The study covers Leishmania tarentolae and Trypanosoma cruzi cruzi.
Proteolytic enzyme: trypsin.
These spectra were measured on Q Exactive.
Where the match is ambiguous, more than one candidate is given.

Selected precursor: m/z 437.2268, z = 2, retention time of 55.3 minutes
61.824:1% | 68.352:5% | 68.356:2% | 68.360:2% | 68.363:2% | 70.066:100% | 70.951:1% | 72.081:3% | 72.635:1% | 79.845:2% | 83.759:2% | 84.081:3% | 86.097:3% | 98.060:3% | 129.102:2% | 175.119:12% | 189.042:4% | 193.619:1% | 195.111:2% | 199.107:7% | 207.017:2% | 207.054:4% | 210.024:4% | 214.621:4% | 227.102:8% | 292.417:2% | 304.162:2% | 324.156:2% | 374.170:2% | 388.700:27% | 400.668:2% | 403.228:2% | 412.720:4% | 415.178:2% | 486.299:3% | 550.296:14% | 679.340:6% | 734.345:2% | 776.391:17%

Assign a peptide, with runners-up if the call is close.
PPEFVER (prob. 99%)

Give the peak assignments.
70.066,P immonium
72.081,V immonium
175.119,y1+
195.111,b2+
199.107,PE-CO internal
227.102,PE internal
304.162,y2+
324.156,b3+
374.170,PEF internal
388.700,y6++
403.228,y3+
550.296,y4+
679.340,y5+
776.391,y6+

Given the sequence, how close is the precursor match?
Calculated m/z: 437.2269; error: -0.2 ppm.